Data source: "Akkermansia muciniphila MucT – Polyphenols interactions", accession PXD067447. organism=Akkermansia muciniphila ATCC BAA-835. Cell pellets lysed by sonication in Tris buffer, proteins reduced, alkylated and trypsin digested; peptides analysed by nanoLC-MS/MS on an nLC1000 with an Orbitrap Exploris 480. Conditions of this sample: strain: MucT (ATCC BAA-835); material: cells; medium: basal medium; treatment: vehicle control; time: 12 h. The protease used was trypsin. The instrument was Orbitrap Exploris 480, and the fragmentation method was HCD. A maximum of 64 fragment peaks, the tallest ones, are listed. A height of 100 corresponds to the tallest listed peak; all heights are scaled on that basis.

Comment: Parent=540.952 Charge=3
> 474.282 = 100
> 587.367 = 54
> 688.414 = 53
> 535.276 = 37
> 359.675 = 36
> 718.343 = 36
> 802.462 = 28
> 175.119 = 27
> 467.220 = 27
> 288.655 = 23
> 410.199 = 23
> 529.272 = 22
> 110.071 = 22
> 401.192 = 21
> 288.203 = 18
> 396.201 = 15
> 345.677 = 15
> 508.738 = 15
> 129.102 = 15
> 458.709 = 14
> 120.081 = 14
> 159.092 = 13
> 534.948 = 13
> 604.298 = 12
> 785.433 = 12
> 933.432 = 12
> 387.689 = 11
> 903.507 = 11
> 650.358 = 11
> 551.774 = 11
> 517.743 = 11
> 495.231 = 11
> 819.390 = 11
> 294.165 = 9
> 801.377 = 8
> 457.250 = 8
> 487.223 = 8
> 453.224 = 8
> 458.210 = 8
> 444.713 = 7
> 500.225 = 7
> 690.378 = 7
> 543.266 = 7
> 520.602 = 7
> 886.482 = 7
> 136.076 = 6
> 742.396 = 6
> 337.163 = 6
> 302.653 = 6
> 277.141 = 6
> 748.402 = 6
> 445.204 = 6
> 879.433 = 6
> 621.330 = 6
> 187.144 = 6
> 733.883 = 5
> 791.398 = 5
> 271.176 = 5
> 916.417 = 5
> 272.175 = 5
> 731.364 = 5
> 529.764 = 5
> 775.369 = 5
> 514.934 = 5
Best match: HRYFNTNTLWIR - 99%
Mods: none; Formula: C75H109N23O18; Calculated mass: 1619.8321 Da; Cleavages seen: 10 of 11; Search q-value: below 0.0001; Source protein: UTP--glucose-1-phosphate uridylyltransferase (Amuc_1741, B2UMK3); Position in protein: 284-295; Organism: Akkermansia muciniphila; Residues whose order the peaks leave open: Y3-F4
Annotated peaks: 474.282 [y3], 587.367 [y4], 688.414 [y5], 535.276 [prec-NH3 3+], 359.675 [b5 2+], 718.343 [b5], 802.462 [y6], 175.119 [y1], 467.220 [b7 2+], 410.199 [b6 2+], 110.071 [H immonium], 401.192 [b6-H2O 2+], 288.203 [y2], 508.738 [b8-H2O 2+], 458.709 [b7-NH3 2+], 120.081 [F immonium], 159.092 [W immonium], 534.948 [prec-H2O 3+], 604.298 [b4], 785.433 [y6-NH3], 933.432 [b7], 903.507 [y7], 517.743 [b8 2+], 819.390 [b6], 294.165 [b2], 801.377 [b6-H2O], 458.210 [b7-H2O 2+], 886.482 [y7-NH3], 136.076 [Y immonium], 742.396 [y11 2+], 302.653 [b4 2+], 277.141 [b2-NH3], 733.883 [y11-NH3 2+], 791.398 [a6], 271.176 [y2-NH3]